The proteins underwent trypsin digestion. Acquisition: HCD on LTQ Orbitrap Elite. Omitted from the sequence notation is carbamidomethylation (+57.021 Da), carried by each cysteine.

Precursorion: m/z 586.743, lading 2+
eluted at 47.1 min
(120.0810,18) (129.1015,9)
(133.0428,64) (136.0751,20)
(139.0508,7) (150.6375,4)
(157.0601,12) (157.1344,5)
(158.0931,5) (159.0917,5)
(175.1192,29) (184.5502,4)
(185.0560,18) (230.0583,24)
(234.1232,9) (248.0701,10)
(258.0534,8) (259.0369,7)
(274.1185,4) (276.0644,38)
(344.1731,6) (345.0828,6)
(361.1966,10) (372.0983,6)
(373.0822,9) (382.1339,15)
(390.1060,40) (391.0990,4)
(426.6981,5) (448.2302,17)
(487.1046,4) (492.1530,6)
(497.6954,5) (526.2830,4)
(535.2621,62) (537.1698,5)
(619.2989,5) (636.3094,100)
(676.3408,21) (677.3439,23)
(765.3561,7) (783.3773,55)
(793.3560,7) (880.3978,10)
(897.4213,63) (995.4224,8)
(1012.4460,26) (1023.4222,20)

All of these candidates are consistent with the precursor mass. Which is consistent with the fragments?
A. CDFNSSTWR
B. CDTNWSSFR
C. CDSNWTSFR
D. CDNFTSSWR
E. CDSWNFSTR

Best fit: D
b and y ions matched in the spectrum: 7 for A, 4 for B, 4 for C, 11 for D and 4 for E.

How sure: very strong, 99%
Peak assignments: y_1+ = 175.1192 | y_2+ = 361.1966 | y_3+ = 448.2302 | y_4+ = 535.2621 | y_5+ = 636.3094 | y_6+ = 783.3773 | y_7+ = 897.4213 | y_8+ = 1012.4460 | b_2+ = 276.0644 | b_3+ = 390.1060 | b_4+ = 537.1698 | y_1-NH3+ = 158.0931 | y_2-NH3+ = 344.1731 | y_7-NH3+ = 880.3978 | y_8-NH3+ = 995.4224 | b_2-H2O+ = 258.0534 | b_3-H2O+ = 372.0983 | b_3-NH3+ = 373.0822 | a_1+ = 133.0428 | a_2+ = 248.0701 | internal SW = 274.1185 | imm. F = 120.0810 | imm. W = 159.0917